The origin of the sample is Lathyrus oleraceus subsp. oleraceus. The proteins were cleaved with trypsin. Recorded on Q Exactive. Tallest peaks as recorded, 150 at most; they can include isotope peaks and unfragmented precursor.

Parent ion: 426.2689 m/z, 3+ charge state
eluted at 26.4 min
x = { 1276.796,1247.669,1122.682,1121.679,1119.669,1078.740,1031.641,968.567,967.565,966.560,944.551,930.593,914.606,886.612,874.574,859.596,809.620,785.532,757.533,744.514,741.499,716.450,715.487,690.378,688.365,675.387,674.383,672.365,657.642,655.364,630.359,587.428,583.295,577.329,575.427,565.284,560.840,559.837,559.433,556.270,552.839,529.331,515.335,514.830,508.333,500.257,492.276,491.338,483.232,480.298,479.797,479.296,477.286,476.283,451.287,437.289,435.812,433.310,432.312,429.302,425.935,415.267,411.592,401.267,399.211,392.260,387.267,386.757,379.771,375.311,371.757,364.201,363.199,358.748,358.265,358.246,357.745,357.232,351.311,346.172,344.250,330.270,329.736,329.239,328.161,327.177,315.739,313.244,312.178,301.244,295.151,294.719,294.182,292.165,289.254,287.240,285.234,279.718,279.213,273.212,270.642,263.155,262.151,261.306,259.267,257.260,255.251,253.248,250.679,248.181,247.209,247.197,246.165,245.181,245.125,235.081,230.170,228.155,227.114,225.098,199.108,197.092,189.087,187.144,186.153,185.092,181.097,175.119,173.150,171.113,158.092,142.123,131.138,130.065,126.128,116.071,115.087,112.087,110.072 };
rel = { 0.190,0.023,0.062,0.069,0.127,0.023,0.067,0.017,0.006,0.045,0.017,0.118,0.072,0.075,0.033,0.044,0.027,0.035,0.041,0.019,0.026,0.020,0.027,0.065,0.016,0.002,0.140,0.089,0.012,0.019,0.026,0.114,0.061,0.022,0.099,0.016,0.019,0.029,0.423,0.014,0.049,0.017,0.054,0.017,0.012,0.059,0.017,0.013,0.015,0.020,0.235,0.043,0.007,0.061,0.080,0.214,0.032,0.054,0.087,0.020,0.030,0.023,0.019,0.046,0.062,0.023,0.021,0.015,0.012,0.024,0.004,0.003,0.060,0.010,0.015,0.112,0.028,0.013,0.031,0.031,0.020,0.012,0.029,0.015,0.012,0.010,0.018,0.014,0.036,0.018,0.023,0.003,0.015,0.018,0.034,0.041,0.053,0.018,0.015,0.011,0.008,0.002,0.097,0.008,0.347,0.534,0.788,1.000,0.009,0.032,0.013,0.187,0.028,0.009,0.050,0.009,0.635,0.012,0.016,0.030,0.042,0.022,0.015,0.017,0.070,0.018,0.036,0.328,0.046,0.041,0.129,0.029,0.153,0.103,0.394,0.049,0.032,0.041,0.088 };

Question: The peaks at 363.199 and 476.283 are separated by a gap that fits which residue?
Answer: Delta = 113.084; match: leucine or isoleucine (L/I) (residue mass 113.084).

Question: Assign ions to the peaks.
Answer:
y1: 175.12
y2: 262.15
y3: 363.20
y4: 476.28
y5: 577.33
y6: 690.38
b1: 587.43
b3²⁺: 401.27
b4: 914.61
b5²⁺: 508.33
y1-NH3: 158.09
y2-NH3: 245.13
y3-NH3: 346.17
y6-H2O: 672.37
b3-H2O²⁺: 392.26
a1: 559.43
a4: 886.61
precursor: 1276.80
R-NH3 immonium: 112.09
cleaved tag: 230.17
tag reporter: 126.13
tag reporter: 131.14
y2 isotope: 263.16
y3 isotope: 364.20
y4 isotope: 477.29

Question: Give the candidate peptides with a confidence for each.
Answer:
1. [TMT6plex]-K[TMT6plex]P[Oxidation]TITSR [90%]